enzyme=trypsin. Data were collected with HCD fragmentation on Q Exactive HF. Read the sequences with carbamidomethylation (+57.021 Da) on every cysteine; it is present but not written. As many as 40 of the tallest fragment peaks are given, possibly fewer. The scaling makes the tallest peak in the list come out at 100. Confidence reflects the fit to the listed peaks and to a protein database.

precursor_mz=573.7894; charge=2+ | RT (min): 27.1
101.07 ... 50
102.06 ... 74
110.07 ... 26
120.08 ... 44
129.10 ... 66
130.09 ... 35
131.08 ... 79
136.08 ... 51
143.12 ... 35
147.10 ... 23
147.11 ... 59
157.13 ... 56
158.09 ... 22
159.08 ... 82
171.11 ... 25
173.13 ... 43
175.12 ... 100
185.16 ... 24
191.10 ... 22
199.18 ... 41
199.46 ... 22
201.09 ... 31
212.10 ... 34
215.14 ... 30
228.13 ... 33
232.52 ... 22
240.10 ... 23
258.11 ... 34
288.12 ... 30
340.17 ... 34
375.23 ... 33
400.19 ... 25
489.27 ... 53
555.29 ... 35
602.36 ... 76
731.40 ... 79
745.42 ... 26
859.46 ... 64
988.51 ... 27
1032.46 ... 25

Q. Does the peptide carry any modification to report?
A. None to report.

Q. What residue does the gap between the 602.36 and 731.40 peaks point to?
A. A difference of 129.04 is observed; it matches glutamate (E), residue mass 129.04.

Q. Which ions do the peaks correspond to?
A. 175.12 [y1 +R]; 375.23 [y3 +SL]; 489.27 [y4 +N]; 602.36 [y5 +I]; 731.40 [y6 +E]; 859.46 [y7 +Q]; 988.51 [y8 +E]; 159.08 [b2 +SA]; 288.12 [b3 +E]; 158.09 [y1-17]; 131.08 [a2]; 101.07 [Q immonium]; 102.06 [E immonium]

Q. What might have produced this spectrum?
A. {"SAEQEINSLR": 0.99}

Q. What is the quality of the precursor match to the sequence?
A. Theory gives m/z 573.7911; the error is then -3.0 ppm.

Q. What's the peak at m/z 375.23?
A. m/z 375.23 represents y3, namely the last 3 residues (SLR), charge 1+.

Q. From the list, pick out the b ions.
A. b2 and b3.

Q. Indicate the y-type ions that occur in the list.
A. y1, y3, y4, y5, y6, y7 and y8.